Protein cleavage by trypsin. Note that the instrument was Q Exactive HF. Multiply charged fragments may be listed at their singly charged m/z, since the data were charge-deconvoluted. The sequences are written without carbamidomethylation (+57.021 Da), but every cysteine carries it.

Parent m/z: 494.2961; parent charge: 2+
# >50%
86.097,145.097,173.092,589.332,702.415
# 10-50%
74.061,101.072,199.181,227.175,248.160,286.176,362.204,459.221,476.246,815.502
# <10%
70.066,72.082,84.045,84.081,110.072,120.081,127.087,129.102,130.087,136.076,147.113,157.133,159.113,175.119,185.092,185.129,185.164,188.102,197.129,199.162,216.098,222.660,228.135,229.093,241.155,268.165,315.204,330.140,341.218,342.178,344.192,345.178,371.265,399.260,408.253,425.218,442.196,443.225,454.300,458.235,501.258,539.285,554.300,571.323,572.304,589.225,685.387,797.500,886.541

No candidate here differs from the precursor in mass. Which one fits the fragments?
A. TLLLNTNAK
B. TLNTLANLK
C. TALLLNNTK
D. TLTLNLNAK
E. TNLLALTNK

Option C. The b and y ions that match come to 2 for A, 2 for B, 12 for C, 2 for D and 4 for E.

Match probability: 0.99
Matched peaks: 74.06 -> a1 | 84.08 -> imm K-NH3 | 86.10 -> imm L/I | 129.10 -> y1-H2O | 130.09 -> y1-NH3 | 145.10 -> a2 | 147.11 -> y1 | 157.13 -> int(AL-CO) | 173.09 -> b2 | 185.13 -> int(AL) | 188.10 -> int(NT-CO) | 199.18 -> int(LL-CO) | 216.10 -> int(NT) | 227.18 -> int(LL) | 228.14 -> int(LN) | 229.09 -> int(NN) | 248.16 -> y2 | 268.17 -> b3-H2O | 286.18 -> b3 | 330.14 -> int(NNT) | 341.22 -> int(LLN) | 342.18 -> int(LNN) | 344.19 -> y3-H2O | 345.18 -> y3-NH3 | 362.20 -> y3 | 371.27 -> a4 | 399.26 -> b4 | 408.25 -> y7 2+ | 443.23 -> int(LNNT) | 454.30 -> int(LLLN) | 458.24 -> y4-H2O | 459.22 -> y4-NH3 | 476.25 -> y4 | 571.32 -> y5-H2O | 572.30 -> y5-NH3 | 589.33 -> y5 | 685.39 -> y6-NH3 | 702.42 -> y6 | 815.50 -> y7 | 886.54 -> y8